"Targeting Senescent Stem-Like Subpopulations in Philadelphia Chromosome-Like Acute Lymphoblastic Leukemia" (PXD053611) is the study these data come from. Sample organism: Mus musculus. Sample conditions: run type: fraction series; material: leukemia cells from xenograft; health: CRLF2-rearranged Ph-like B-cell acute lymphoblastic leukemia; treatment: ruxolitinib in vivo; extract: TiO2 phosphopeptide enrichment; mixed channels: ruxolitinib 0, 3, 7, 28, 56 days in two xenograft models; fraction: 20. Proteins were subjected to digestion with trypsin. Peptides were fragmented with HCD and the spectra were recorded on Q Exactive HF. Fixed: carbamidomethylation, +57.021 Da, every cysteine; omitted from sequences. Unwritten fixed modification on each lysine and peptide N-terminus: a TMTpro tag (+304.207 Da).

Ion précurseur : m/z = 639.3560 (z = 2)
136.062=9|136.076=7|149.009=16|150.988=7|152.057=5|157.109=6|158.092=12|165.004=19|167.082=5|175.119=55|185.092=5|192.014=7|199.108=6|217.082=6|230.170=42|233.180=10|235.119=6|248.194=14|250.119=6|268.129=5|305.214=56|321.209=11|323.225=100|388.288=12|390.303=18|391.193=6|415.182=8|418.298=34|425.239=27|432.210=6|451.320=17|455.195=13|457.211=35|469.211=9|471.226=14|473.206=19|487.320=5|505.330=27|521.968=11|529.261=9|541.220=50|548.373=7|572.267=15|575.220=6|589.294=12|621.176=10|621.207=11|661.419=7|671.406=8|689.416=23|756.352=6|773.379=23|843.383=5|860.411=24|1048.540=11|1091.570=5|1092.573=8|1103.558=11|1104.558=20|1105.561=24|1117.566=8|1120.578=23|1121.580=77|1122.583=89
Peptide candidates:
1) LSPSPTSQ[+0.9840]R - firm, 98%
Modified residues: deamidation on Q8
Elemental formula: C48[13C]7H93N13[15N]2O19
Calculated monoisotopic mass: 1276.6948 Da
Share of listed intensity explained: 30%
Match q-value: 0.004
Species: Mus musculus
Measured neutral mass: 1276.697 Da
Peak labels: {"y1-18": 157.109, "y1-17": 158.092, "y1": 175.119, "tag ion": 305.214, "a1": 390.303, "y3": 391.193, "internal-PTSQ[+0.9840]": 415.182, "b1": 418.298, "b2-18": 487.320, "b2": 505.330, "y5-17": 572.267, "y5": 589.294, "a4": 661.419, "b4-18": 671.406, "b4": 689.416, "y7-17": 756.352, "y7": 773.379, "y8-17": 843.383, "y8": 860.411}